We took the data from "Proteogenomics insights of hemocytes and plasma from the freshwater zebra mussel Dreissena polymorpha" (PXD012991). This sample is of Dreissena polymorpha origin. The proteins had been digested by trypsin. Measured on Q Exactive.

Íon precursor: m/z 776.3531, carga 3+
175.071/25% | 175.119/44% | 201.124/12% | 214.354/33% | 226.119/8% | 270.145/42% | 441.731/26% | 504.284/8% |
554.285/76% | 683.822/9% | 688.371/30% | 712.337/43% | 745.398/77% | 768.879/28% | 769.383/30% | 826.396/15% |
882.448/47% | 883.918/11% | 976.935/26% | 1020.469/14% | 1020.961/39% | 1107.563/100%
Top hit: SSLSGEDDLGGSDPQHGPSSNKR 0.99
Explained intensity: 90%
Bonds covered: 14 of 22
Protein match: Rab-GAP TBC domain-containing protein (DPMN_104527, A0A9D4HA60)
Residues: 18-40
Species: Dreissena polymorpha
Observed mass: 2326.037 Da
Stretches of unproven order: G5-E6, G11-D13, P14-Q15, P18-S19, S20-K22
Matched peaks: b2 = 175.07, y1 = 175.12, SL internal = 201.12, PQ internal = 226.12, b3-H2O = 270.15, y8++ = 441.73, y4 = 504.28, y10++ = 554.29, y13++ = 683.82, y6 = 688.37, y14++ = 712.34, y7 = 745.40, y15++ = 768.88, y15++ M+1 = 769.38, y16++ = 826.40, y8 = 882.45, y17++ = 883.92, y19++ = 976.94, y20++ = 1020.47, y10 = 1107.56